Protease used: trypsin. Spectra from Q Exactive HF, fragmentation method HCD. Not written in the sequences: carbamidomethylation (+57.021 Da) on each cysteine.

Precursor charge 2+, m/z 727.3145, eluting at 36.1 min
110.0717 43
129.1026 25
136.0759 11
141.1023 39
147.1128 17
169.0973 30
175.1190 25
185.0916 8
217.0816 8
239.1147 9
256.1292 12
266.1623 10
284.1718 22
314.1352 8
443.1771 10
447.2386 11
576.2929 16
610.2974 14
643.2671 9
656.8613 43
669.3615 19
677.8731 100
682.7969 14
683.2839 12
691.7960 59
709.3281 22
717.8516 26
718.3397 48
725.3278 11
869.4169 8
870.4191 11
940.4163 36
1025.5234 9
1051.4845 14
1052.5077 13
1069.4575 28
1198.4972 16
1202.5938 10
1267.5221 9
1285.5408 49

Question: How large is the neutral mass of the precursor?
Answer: Neutral mass = 2 × (m/z − 1.00728) = 1452.614 Da.

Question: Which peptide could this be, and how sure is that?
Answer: APSEESQDYYHK (prob. 0.99)

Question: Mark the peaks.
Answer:
m/z 147.1128: y1+
m/z 284.1718: y2+
m/z 447.2386: y3+
m/z 610.2974: y4+
m/z 725.3278: y5+
m/z 940.4163: y7+
m/z 1069.4575: y8+
m/z 1198.4972: y9+
m/z 1285.5408: y10+
m/z 643.2671: y10++
m/z 691.7960: y11++
m/z 169.0973: b2+
m/z 256.1292: b3+
m/z 129.1026: y1-H2O+
m/z 266.1623: y2-H2O+
m/z 1267.5221: y10-H2O+
m/z 682.7969: y11-H2O++
m/z 683.2839: y11-NH3++
m/z 141.1023: a2+
m/z 185.0916: internal-PS
m/z 217.0816: internal-SE
m/z 314.1352: internal-PSE
m/z 443.1771: internal-PSEE
m/z 110.0717: immonium H
m/z 136.0759: immonium Y